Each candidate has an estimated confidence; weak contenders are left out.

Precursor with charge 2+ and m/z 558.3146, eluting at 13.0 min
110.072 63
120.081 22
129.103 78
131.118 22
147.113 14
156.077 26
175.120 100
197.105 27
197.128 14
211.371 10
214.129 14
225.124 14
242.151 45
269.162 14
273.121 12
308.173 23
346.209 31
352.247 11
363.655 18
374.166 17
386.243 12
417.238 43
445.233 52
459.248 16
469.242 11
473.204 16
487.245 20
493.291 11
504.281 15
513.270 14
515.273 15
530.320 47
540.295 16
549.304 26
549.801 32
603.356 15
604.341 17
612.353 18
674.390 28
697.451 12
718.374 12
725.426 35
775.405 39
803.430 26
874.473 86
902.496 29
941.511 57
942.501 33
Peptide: GRVEAVITDR (99%)
Modified residues: none; Calculated mass: 1114.6095 Da; Precursor error: +4.6 ppm; From protein: Polar amino acid transport system substrate-binding protein (SAMN02745219_03357, A0A1M6M7V8); Protein positions: 178-187; Precursor neutral mass: 1114.615 Da; Order not fixed by the main ion series: G1-R2, T8-D9
Fragment annotation:
175.120,y1
197.105,b2-17
214.129,b2
273.121,y2-17
374.166,y3-17
487.245,y4-17
504.281,y4
513.270,b5
549.304,precursor-18^2
549.801,precursor-17^2
603.356,y5
612.353,b6
674.390,y6
725.426,b7
803.430,y7
902.496,y8
941.511,b9

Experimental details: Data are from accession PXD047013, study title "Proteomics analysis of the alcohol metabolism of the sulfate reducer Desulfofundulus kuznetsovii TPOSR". Sample source (organism): Desulfofundulus sp. TPOSR. The sample: strain: TPOSR (DSM 110707); genome: GCF_011393055.1; material: cells; treatment: methanol (20 mM) as electron donor; time: mid-exponential phase. For digestion, trypsin was used. Which instrument and fragmentation? Orbitrap Exploris 480 and HCD.